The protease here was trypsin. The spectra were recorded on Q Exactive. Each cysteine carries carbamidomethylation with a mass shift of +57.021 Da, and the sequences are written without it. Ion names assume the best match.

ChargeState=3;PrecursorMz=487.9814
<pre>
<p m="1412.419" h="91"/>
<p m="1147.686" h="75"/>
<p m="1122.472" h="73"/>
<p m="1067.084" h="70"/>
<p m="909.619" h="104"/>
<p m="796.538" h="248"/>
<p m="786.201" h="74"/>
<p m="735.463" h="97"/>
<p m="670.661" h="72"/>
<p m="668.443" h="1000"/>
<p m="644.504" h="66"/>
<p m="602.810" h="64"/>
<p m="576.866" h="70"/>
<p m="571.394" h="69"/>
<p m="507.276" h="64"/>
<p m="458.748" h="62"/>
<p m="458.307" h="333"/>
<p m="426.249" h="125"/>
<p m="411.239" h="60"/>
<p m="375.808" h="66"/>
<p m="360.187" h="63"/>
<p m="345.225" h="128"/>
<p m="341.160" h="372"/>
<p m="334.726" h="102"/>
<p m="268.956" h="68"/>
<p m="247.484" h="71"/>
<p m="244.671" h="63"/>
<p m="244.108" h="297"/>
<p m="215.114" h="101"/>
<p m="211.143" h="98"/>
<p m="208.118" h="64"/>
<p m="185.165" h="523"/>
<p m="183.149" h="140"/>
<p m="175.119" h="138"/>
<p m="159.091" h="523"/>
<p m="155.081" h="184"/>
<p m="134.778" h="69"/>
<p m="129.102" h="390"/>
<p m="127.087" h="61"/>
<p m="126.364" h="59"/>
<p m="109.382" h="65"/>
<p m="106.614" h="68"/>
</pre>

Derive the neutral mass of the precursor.
1460.922 Da, where the mass equals 3 times (m/z − 1.00728).

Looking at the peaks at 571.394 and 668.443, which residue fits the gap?
Gap of 97.049 observed, consistent with residue mass 97.053 for proline (P).

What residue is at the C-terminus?
Arginine (R)

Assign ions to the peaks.
m/z 175.119: y1 +R
m/z 345.225: y3 +IG
m/z 458.307: y4 +I
m/z 571.394: y5 +I
m/z 668.443: y6 +P
m/z 334.726: y6^2
m/z 796.538: y7 +K
m/z 909.619: y8 +I
m/z 576.866: y10^2 +GW
m/z 215.114: y2-NH3
m/z 185.165: a2
m/z 127.087: int. PG-CO
m/z 155.081: int. PG
m/z 183.149: int. PI-CO
m/z 211.143: int. PI
m/z 244.108: int. GW
m/z 341.160: int. PGW
m/z 159.091: Imm-W

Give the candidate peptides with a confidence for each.
* LVPGWIKPIIIGR (secure)